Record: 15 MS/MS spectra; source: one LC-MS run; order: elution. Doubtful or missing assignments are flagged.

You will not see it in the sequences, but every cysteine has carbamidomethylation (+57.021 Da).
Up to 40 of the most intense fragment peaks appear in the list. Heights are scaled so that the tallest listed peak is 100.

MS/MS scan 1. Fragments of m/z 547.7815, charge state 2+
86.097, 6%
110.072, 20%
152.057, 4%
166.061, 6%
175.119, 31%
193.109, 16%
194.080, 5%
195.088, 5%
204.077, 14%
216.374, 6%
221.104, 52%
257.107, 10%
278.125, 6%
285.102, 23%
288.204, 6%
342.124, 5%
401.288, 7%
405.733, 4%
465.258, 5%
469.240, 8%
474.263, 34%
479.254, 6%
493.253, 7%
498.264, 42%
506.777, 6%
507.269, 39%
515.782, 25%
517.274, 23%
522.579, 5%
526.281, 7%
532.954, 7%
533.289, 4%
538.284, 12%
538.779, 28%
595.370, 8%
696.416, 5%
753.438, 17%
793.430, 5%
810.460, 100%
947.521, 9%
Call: M[Oxidation]HGGTGHLIR (99%)
PTMs: oxidation on M1 | Matched intensity: 66% | Protein: Periplasmic heavy metal sensor (NITINOP_2655, A0A0S4KYV7) | Residues: 49-58 | Organism: Candidatus Nitrospira | Measured neutral mass: 1093.548 Da | Order not fixed by the main ion series: G6-H7
What each peak is: 175.12 y1; 288.20 y2; 401.29 y3; 595.37 y5; 696.42 y6; 753.44 y7; 810.46 y8; 405.73 y8++; 947.52 y9; 474.26 y9++; 285.10 b2; 342.12 b3; 793.43 y8-NH3; 465.26 y9-H2O++; 221.10 b2-CH4SO; 278.13 b3-CH4SO; 257.11 a2; 515.78 p-CH4SO++; 538.78 p-H2O++; 195.09 int HG; 86.10 immonium L/I; 110.07 immonium H

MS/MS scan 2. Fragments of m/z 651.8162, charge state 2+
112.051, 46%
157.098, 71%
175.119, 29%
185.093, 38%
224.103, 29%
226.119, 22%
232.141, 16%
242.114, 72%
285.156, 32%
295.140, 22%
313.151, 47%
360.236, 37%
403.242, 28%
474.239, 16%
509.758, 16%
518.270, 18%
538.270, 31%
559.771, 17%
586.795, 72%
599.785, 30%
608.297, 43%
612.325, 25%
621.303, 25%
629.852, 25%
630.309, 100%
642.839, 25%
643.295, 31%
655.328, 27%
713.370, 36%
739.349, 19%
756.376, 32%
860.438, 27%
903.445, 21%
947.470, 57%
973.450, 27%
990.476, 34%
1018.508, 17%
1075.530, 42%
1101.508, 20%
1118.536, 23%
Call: SPGASFTHDK[Carbamyl]GR (90%)
PTMs: carbamylation on K10 | Matched intensity: 56% | Protein: DNA-directed RNA polymerase subunit beta (rpoB, A0A0S4KTQ2) | Residues: 158-169 | Organism: Candidatus Nitrospira | Measured neutral mass: 1301.618 Da | Order not fixed by the main ion series: none
What each peak is: 175.12 y1; 232.14 y2; 403.24 y3; 518.27 y4; 655.33 y5; 756.38 y6; 903.45 y7; 990.48 y8; 1118.54 y10; 559.77 y10++; 608.30 y11++; 185.09 b2; 242.11 b3; 313.15 b4; 739.35 y6-NH3; 973.45 y8-NH3; 1101.51 y10-NH3; 599.79 y11-NH3++; 224.10 b3-H2O; 295.14 b4-H2O; 157.10 a2; 285.16 a4; 643.30 p-NH3++; 226.12 int PGA

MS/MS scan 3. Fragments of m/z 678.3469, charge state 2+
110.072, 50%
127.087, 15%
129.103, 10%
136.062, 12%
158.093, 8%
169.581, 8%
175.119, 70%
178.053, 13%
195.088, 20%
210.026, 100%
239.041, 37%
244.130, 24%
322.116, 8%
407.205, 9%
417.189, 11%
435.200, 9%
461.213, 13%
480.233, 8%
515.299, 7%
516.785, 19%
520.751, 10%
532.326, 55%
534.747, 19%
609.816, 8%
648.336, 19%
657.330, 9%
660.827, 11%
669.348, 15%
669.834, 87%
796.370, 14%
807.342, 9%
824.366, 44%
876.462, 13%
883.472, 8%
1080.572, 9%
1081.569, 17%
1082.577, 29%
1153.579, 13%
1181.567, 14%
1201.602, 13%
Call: HGERSQEPFLR (99%)
PTMs: none | Matched intensity: 56% | Protein: Ammonia monooxygenase, subunit B (amoB, A0A0S4KWM9) | Residues: 34-44 | Organism: Candidatus Nitrospira | Measured neutral mass: 1354.679 Da | Order not fixed by the main ion series: S5-E7
What each peak is: 175.12 y1; 532.33 y4; 876.46 y7; 516.79 y8++; 609.82 y10++; 195.09 b2; 480.23 b4; 824.37 b7; 461.21 b8++; 534.75 b9++; 1181.57 b10; 158.09 y1-NH3; 515.30 y4-NH3; 1201.60 y10-NH3; 807.34 b7-NH3; 796.37 a7; 1153.58 a10; 669.83 p-NH3++; 110.07 immonium H

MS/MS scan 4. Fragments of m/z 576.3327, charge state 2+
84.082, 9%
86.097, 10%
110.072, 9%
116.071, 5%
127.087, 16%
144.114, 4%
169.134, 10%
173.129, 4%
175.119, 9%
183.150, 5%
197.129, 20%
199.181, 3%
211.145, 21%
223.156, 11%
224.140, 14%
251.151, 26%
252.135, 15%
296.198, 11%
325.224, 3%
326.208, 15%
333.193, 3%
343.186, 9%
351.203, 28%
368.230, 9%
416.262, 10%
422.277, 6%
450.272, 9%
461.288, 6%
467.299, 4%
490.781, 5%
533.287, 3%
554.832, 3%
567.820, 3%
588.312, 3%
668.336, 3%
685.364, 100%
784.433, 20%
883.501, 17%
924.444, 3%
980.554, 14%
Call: K[Carbamyl]PVVPGDQLR (50%) or [Carbamyl]-KPVVPGDQLR (40%)
Positional isomers that this scan does not fully resolve.
Protein: 3-hydroxyacyl-[acyl-carrier-protein] dehydratase FabZ (fabZ, A0A0S4KXY4) | Residues: 98-107 | Organism: Candidatus Nitrospira | Measured neutral mass: 1150.651 Da
What each peak is (top candidate): 175.12 y1; 416.26 y3; 588.31 y5; 685.36 y6; 343.19 y6++; 784.43 y7; 883.50 y8; 980.55 y9; 490.78 y9++; 368.23 b3; 467.30 b4; 668.34 y6-NH3; 251.15 b2-H2O; 252.14 b2-NH3; 351.20 b3-NH3; 450.27 b4-NH3; 144.11 a1; 567.82 p-NH3++; 169.13 int PV-CO; 197.13 int PV; 296.20 int PVV; 86.10 immonium L/I

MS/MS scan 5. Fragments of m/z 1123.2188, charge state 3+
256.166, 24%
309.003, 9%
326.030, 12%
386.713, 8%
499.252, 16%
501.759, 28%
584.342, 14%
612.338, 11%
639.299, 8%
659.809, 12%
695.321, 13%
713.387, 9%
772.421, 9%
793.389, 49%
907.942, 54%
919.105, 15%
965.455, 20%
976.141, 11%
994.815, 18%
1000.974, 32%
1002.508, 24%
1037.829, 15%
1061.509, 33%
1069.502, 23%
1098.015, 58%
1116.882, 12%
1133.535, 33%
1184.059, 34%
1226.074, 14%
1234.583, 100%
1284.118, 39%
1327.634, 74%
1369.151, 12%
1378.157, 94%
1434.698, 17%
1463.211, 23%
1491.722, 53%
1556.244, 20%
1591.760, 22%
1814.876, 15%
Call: ALAEGGLTSVTTAGHADTQPVASNDTEAGRAQNR as its M+1 isotope (99%)
PTMs: none | Matched intensity: 92% | Protein: Putative Outer membrane protein, OmpA/MotB family (NITINOP_3176, A0A0S4L0I5) | Residues: 264-297 | Organism: Candidatus Nitrospira | Measured neutral mass: 3366.635 Da (M+1 peak) | Order not fixed by the main ion series: A1-L2, T18-Q19, P20-A22, S23-D25, T26-E27, A28-R34
What each peak is: 772.42 y7; 386.71 y7++; 1002.51 y9; 501.76 y9++; 659.81 y12++; 793.39 y15++; 1814.88 y17; 907.94 y17++; 965.46 y18++; 1000.97 y19++; 1069.50 y20++; 1098.02 y21++; 1133.54 y22++; 1184.06 y23++; 1234.58 y24++; 1284.12 y25++; 1327.63 y26++; 1378.16 y27++; 1434.70 y28++; 1463.21 y29++; 1491.72 y30++; 1556.24 y31++; 1037.83 y31+++; 1591.76 y32++; 1061.51 y32+++; 256.17 b3; 499.25 b6; 612.34 b7; 713.39 b8; 1226.07 y24-NH3++; 1369.15 y27-H2O++; 584.34 a7; 1116.88 p-H2O+++

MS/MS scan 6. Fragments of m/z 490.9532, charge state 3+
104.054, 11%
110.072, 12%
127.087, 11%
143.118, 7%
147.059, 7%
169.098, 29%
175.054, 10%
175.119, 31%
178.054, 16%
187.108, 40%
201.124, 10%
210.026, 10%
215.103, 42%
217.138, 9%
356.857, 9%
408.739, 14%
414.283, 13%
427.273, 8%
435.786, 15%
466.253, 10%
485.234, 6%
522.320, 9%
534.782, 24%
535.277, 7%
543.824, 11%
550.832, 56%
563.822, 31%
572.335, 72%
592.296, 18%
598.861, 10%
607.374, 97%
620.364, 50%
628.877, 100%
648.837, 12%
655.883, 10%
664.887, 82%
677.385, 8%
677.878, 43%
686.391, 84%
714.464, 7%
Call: VDLGTDRGIVK[Carbamyl]VR (70%) or something unlisted (30%)
Measured neutral mass: 1469.838 Da
What each peak is: 175.12 y1; 714.46 y6; 435.79 y7++; 543.82 y9++; 572.34 y10++; 628.88 y11++; 686.39 y12++; 215.10 b2; 427.27 y7-NH3++; 563.82 y10-NH3++; 620.36 y11-NH3++; 677.39 y12-H2O++; 677.88 y12-NH3++; 187.11 a2

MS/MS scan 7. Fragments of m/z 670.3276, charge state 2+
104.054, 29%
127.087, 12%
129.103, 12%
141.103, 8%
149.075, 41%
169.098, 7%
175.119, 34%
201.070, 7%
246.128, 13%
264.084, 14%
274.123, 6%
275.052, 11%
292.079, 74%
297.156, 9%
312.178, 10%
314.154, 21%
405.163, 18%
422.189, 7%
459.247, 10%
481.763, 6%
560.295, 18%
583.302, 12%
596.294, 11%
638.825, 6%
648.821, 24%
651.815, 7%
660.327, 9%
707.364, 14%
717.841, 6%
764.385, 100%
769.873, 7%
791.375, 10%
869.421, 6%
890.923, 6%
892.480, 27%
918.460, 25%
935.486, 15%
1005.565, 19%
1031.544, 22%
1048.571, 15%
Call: MCLK[Carbamyl]GFTFHR (90%)
PTMs: carbamylation on K4 | Matched intensity: 60% | Protein: Nitrite oxidoreductase, alpha subunit (nxrA, A0A0S4KRS1) | Residues: 114-123 | Organism: Candidatus Nitrospira | Measured neutral mass: 1338.641 Da | Order not fixed by the main ion series: M1-C2
What each peak is: 175.12 y1; 312.18 y2; 459.25 y3; 560.30 y4; 707.36 y5; 764.39 y6; 935.49 y7; 1048.57 y8; 292.08 b2; 405.16 b3; 918.46 y7-NH3; 1031.54 y8-NH3; 596.29 y9-NH3++; 264.08 a2; 246.13 int CL-CO; 274.12 int CL; 104.05 immonium M

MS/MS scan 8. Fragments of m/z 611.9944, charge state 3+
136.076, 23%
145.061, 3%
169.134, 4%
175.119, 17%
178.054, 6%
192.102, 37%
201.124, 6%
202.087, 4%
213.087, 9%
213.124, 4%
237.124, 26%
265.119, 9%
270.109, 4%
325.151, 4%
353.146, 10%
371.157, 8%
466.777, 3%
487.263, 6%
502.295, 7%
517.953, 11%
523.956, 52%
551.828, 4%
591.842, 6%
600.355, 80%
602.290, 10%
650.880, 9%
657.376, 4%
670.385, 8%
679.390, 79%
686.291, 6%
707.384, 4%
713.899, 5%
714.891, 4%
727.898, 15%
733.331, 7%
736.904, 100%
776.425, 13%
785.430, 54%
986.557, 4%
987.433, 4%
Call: YTPN[Deamidated]GTPVAGFGLAVGRR (99%)
PTMs: deamidation on N4 | Matched intensity: 79% | Protein: Single-stranded DNA-binding protein (ssb, A0A0S4KPH7) | Residues: 21-38 | Organism: Candidatus Nitrospira | Measured neutral mass: 1832.961 Da | Order not fixed by the main ion series: Y1-T2, G10-R17
What each peak is: 175.12 y1; 466.78 y9++; 502.30 y10++; 551.83 y11++; 600.36 y12++; 650.88 y13++; 679.39 y14++; 736.90 y15++; 785.43 y16++; 523.96 y16+++; 265.12 b2; 986.56 y10-NH3; 591.84 y12-NH3++; 670.39 y14-H2O++; 727.90 y15-H2O++; 776.43 y16-H2O++; 237.12 a2; 213.09 int PN[Deamidated]; 270.11 int PN[Deamidated]G; 371.16 int TPN[Deamidated]G; 136.08 immonium Y

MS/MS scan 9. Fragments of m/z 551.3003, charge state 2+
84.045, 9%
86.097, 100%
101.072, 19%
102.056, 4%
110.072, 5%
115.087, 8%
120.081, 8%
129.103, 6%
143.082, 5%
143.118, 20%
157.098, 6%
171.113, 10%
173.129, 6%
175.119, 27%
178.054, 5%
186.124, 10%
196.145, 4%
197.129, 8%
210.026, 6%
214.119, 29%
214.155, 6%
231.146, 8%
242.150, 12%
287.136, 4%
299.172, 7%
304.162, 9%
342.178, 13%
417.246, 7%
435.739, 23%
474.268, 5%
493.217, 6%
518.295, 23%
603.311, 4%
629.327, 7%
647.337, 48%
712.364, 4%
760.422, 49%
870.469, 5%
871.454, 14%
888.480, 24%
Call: [Carbamyl]-GIQIETIER (85%) or something unlisted (15%)
PTMs: carbamylation on the N-terminus | Matched intensity: 78% | Protein: phenylalanine--tRNA ligase (pheT, A0A0S4KR47) | Residues: 295-303 | Organism: Candidatus Nitrospira | Measured neutral mass: 1100.586 Da | Order not fixed by the main ion series: G1-I2
What each peak is: 175.12 y1; 304.16 y2; 417.25 y3; 518.30 y4; 647.34 y5; 760.42 y6; 888.48 y7; 214.12 b2; 342.18 b3; 287.14 y2-NH3; 629.33 y5-H2O; 870.47 y7-H2O; 871.45 y7-NH3; 435.74 y7-H2O++; 186.12 a2; 214.16 int IQ-CO; 242.15 int IQ; 84.05 immonium E-H2O; 86.10 immonium L/I; 101.07 immonium Q; 102.06 immonium E

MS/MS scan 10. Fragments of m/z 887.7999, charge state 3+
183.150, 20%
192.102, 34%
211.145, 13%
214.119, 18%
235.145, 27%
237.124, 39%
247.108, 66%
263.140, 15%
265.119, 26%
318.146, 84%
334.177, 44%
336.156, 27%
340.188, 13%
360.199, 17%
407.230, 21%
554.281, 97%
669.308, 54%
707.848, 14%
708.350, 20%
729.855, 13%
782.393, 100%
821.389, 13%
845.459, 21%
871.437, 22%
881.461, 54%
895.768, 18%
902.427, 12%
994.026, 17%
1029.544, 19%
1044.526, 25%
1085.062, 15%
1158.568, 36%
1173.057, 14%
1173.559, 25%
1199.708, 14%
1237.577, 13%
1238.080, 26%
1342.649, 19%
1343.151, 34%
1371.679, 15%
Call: no reliable match
Measured neutral mass: 2660.378 Da

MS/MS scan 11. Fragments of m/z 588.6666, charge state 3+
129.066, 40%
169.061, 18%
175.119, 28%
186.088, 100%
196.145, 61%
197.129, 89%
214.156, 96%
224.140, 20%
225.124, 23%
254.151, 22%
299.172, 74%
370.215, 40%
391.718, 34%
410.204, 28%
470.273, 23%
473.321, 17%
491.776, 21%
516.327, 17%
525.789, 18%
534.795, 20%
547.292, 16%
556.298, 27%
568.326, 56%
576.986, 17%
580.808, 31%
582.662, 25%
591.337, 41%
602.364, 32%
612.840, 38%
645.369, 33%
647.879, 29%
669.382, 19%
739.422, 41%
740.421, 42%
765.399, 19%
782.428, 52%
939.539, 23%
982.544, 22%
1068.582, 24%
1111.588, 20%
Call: no reliable match
Measured neutral mass: 1762.978 Da

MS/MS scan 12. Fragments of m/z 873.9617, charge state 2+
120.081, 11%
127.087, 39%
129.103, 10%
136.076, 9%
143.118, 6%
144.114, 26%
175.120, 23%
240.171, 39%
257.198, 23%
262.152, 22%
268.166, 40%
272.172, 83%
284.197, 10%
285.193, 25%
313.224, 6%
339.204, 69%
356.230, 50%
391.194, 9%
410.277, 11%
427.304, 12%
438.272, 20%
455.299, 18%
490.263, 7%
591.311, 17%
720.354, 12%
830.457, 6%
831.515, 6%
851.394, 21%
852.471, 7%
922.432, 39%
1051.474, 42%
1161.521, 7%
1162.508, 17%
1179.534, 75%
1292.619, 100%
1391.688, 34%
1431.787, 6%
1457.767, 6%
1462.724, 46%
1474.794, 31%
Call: K[Carbamyl]LAVIQEAMETVESR (70%) or [Carbamyl]-KLAVIQEAMETVESR (20%)
Positional isomers that this scan does not fully resolve.
Protein: Small ribosomal subunit protein uS4 (rpsD, A0A0S4KTV4) | Residues: 153-167 | Organism: Candidatus Nitrospira | Measured neutral mass: 1745.909 Da
What each peak is (top candidate): 175.12 y1; 262.15 y2; 391.19 y3; 490.26 y4; 591.31 y5; 720.35 y6; 851.39 y7; 922.43 y8; 1051.47 y9; 1179.53 y10; 1292.62 y11; 1391.69 y12; 1462.72 y13; 285.19 b2; 356.23 b3; 455.30 b4; 1161.52 y10-H2O; 1162.51 y10-NH3; 268.17 b2-NH3; 339.20 b3-NH3; 438.27 b4-NH3; 144.11 a1; 257.20 a2; 427.30 a4; 284.20 int LAV

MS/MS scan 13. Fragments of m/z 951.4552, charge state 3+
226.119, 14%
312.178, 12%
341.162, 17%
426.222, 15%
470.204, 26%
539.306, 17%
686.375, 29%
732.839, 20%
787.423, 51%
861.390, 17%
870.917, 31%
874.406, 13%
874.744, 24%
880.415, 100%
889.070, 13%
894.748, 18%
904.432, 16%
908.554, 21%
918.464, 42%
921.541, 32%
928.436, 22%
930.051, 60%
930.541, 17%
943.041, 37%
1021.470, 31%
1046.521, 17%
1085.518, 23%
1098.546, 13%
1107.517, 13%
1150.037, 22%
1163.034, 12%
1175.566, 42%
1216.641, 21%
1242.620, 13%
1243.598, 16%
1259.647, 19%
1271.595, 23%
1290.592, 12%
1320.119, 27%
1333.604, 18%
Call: not identified
Measured neutral mass: 2851.344 Da

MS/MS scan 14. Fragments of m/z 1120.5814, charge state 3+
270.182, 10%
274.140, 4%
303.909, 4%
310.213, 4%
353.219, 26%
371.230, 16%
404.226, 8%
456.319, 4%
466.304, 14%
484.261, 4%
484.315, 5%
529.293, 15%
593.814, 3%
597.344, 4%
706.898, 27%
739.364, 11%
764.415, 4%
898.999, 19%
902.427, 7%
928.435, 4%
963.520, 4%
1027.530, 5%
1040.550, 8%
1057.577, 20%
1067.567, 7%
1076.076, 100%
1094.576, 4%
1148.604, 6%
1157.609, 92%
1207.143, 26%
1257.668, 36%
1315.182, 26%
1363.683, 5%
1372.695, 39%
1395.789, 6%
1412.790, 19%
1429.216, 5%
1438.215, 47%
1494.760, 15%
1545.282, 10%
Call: GVLTLMDDTVYPQEGVLDLLEPGLRTETGAR as its M+1 isotope (99%)
PTMs: none | Matched intensity: 92% | Protein: Toluene efflux pump periplasmic linker protein TtgA (ttgA, A0A0S4KRY5) | Residues: 242-272 | Organism: Candidatus Nitrospira | Measured neutral mass: 3358.722 Da (M+1 peak) | Order not fixed by the main ion series: G1-L3, P12-Q13, G15-L17, P22-E27, T28-R31
What each peak is: 404.23 y4; 1057.58 y10; 529.29 y10++; 593.81 y11++; 1412.79 y13; 706.90 y13++; 764.42 y14++; 899.00 y17++; 963.52 y18++; 1076.08 y20++; 1157.61 y21++; 1207.14 y22++; 1257.67 y23++; 1315.18 y24++; 1372.70 y25++; 1438.22 y26++; 1494.76 y27++; 1545.28 y28++; 270.18 b3; 371.23 b4; 484.32 b5; 1040.55 y10-NH3; 1067.57 y20-NH3++; 1148.60 y21-H2O++; 1363.68 y25-H2O++; 1429.22 y26-H2O++; 353.22 b4-H2O; 466.30 b5-H2O; 597.34 b6-H2O; 456.32 a5

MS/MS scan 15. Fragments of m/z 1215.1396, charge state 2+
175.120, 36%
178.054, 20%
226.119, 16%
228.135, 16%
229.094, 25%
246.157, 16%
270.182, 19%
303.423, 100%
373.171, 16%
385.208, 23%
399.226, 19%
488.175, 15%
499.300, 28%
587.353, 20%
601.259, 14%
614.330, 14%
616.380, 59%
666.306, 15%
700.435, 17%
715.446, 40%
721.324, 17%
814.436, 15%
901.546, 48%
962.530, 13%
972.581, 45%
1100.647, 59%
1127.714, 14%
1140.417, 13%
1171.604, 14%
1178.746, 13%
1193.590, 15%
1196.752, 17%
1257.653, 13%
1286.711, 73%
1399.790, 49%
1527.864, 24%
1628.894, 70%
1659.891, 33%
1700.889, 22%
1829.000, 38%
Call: [Carbamyl]-NASDGISLTQIADGAASVVGSLLAR (65%) or something unlisted (35%)
Measured neutral mass: 2428.265 Da
What each peak is: 175.12 y1; 246.16 y2; 616.38 y6; 715.45 y7; 901.55 y9; 972.58 y10; 1100.65 y12; 1286.71 y14; 1399.79 y15; 1527.86 y16; 1628.89 y17; 1829.00 y19; 229.09 b2; 488.18 b5; 601.26 b6; 373.17 int SDGI

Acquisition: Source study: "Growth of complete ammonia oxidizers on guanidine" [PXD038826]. Sample source (organism): Candidatus Nitrospira inopinata. Cells lysed in urea/thiourea, reduced with DTT, alkylated with iodoacetamide, trypsin digested, desalted on C18 ZipTips; nanoLC-MS on Q Exactive HF, Orbitrap MS 350-1550 m/z at 120,000 resolution. Digestion: trypsin. Instrument: Q Exactive HF; fragmentation: HCD.